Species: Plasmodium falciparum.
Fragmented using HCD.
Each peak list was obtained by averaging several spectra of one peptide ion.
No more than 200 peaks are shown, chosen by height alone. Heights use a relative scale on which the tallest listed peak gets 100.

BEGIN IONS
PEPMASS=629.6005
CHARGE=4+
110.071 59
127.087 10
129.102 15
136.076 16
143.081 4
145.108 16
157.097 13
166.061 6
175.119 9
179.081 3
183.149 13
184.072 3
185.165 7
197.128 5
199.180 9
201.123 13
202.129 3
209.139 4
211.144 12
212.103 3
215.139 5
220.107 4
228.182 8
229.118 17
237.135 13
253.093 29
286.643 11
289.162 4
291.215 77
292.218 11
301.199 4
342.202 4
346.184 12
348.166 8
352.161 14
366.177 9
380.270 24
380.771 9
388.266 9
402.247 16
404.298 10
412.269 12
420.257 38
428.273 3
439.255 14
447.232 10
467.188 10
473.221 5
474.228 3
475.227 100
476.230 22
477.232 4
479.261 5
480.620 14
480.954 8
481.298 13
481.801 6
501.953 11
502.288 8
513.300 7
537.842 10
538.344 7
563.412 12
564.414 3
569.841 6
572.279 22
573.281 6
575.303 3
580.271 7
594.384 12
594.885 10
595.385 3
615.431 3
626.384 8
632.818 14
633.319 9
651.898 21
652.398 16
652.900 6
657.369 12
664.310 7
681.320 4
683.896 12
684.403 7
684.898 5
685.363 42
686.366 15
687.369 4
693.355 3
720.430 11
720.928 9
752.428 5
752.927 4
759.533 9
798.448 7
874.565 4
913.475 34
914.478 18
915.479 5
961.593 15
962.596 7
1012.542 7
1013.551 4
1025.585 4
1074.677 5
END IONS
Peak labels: imm H = 110.071; cleaved tag = 145.108; internal PL-CO = 183.149; internal IS = 201.123; internal IS iso1 = 202.129; internal VH-CO = 209.139; internal PL = 211.144; internal ID = 229.118; internal VH = 237.135; internal HD = 253.093; b2 = 289.162; y1 = 291.215; y1 iso1 = 292.218; internal LID = 342.202; b3 = 346.184; internal DVH = 352.161; internal HDL = 366.177; y4-CH4SO^2+ = 380.270; y4-CH4SO^2+ iso1 = 380.771; y4^2+ = 412.269; internal PLID = 439.255; a4 = 447.232; internal DVHD = 467.188; b4 = 475.227; b4 iso1 = 476.230; b4 iso2 = 477.232; internal HDLI = 479.261; y6-CH4SO^2+ = 481.298; y6-CH4SO^2+ iso1 = 481.801; y10^3+ = 501.953; y10^3+ iso1 = 502.288; y6^2+ = 513.300; y7-CH4SO^2+ = 537.842; y7-CH4SO^2+ iso1 = 538.344; y2 = 563.412; y2 iso1 = 564.414; y7^2+ = 569.841; b5 = 572.279; b5 iso1 = 573.281; b10^2+ = 575.303; y8-CH4SO^2+ = 594.384; y8-CH4SO^2+ iso1 = 594.885; y8-CH4SO^2+ iso2 = 595.385; y8^2+ = 626.384; b11^2+ = 632.818; b11^2+ iso1 = 633.319; y9-CH4SO^2+ = 651.898; y9-CH4SO^2+ iso1 = 652.398; y9-CH4SO^2+ iso2 = 652.900; a6 = 657.369; y9^2+ = 683.896; y9^2+ iso1 = 684.403; y9^2+ iso2 = 684.898; b6 = 685.363; b6 iso1 = 686.366; b6 iso2 = 687.369; y10-CH4SO^2+ = 720.430; y10-CH4SO^2+ iso1 = 720.928; y10^2+ = 752.428; y10^2+ iso1 = 752.927; y4-CH4SO = 759.533; b7 = 798.448; y5-CH4SO = 874.565; b8 = 913.475; b8 iso1 = 914.478; b8 iso2 = 915.479; y6-CH4SO = 961.593; y6-CH4SO iso1 = 962.596; b9 = 1012.542; b9 iso1 = 1013.551; y6 = 1025.585; y7-CH4SO = 1074.677
Call: (itraq4)-GSGEPLIDVHDLISDM(ox)IK(itraq4)K(itraq4)
Confidence: near certain
PTMs: an iTRAQ 4-plex tag on the N-terminus, oxidation on M16, an iTRAQ 4-plex tag on K18 and an iTRAQ 4-plex tag on K19; Elemental formula: C102[13C]9H187N26[15N]3O34S; Calculated mass: 2514.3729 Da; Intensity explained: 78%; Backbone bonds with an ion: 15 of 18; Order not shown by the fragments: G1-S2, S14-D15, M16-I17